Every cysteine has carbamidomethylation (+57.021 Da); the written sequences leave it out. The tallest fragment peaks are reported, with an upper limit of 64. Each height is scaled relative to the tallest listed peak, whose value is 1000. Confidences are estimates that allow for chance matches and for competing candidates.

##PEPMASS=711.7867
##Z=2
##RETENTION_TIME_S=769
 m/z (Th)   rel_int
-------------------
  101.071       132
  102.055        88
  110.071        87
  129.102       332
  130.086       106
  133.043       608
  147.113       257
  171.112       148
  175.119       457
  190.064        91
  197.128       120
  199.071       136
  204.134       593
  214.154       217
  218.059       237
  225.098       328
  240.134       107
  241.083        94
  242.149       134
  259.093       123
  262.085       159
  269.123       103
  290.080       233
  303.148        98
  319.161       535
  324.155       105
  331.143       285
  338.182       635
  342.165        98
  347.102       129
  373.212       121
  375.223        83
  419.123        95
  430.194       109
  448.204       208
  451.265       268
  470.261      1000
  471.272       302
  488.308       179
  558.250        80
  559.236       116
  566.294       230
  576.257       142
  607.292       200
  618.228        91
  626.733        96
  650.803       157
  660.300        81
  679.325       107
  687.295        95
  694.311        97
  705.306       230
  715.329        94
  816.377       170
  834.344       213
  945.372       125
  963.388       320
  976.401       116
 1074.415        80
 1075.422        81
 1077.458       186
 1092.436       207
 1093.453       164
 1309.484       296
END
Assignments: 147.113: y1 +K | 204.134: y2 +G | 319.161: y3 +N[Deamidated] | 448.204: y4 +E | 576.257: y5 +Q | 705.306: y6 +E | 834.344: y7 +E | 963.388: y8 +E | 1092.436: y9 +E | 626.733: y10++ +C | 1309.484: y11 +G | 171.112: b2 +IG | 331.143: b3 +C | 129.102: y1-H2O | 130.086: y1-NH3 | 430.194: y4-H2O | 558.250: y5-H2O | 559.236: y5-NH3 | 687.295: y6-H2O | 945.372: y8-H2O | 1074.415: y9-H2O | 618.228: y10-NH3++ | 303.148: a3 | 347.102: int(GCE) | 419.123: int(CEE) | 101.071: Imm-Q | 102.055: Imm-E | 133.043: Imm-C(cam) | 1075.422: y9-H2O isotope
Call: IGCEEEEQEN[Deamidated]GK (confidence 0.99)
PTMs: deamidation on N10; Error: -2.0 ppm; Explained intensity: 46%; Organism: Homo sapiens; Order not fixed by the main ion series: none

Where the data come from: The sample was sourced from Homo sapiens. Fragmentation: HCD.